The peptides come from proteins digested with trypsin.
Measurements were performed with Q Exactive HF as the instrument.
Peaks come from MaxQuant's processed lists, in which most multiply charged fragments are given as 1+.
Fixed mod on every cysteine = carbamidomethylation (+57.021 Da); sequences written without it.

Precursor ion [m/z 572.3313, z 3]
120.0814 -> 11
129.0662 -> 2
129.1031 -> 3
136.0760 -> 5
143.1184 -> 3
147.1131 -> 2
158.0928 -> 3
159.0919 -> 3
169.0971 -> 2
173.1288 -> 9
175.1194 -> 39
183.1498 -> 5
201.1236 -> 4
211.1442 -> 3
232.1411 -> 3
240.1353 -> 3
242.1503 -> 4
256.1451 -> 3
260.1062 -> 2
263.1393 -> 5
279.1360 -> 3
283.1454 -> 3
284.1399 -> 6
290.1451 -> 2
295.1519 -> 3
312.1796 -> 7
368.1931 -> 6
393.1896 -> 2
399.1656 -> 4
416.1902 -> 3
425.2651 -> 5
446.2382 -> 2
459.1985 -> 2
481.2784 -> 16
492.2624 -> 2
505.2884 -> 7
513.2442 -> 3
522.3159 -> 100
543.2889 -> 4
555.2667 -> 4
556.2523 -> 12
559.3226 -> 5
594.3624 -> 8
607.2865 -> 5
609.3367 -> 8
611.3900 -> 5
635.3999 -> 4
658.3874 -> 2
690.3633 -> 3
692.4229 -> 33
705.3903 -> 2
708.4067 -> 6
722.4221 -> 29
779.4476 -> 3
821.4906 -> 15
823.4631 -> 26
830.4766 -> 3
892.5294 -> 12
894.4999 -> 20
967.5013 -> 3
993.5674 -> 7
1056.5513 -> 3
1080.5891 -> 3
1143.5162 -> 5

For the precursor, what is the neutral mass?
1713.972 Da, which is the difference m/z − 1.00728 multiplied by 3.

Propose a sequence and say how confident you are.
LPAAQLQVAMGIPLHR 0.99

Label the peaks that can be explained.
158.0928 -> y1-NH3+, 169.0971 -> internal PA, 175.1194 -> y1+, 183.1498 -> a2+, 211.1442 -> b2+, 240.1353 -> internal PAA, 242.1503 -> internal QL, 260.1062 -> internal AMG, 295.1519 -> y2-NH3+, 312.1796 -> y2+, 368.1931 -> internal PAAQ, 425.2651 -> y3+, 481.2784 -> b5+, 505.2884 -> y4-NH3+, 522.3159 -> y4+, 594.3624 -> b6+, 609.3367 -> internal PAAQLQ, 635.3999 -> y5+, 692.4229 -> y6+, 705.3903 -> b7-NH3+, 722.4221 -> b7+, 821.4906 -> b8+, 823.4631 -> y7+, 892.5294 -> b9+, 894.4999 -> y8+, 993.5674 -> y9+, 1080.5891 -> b11+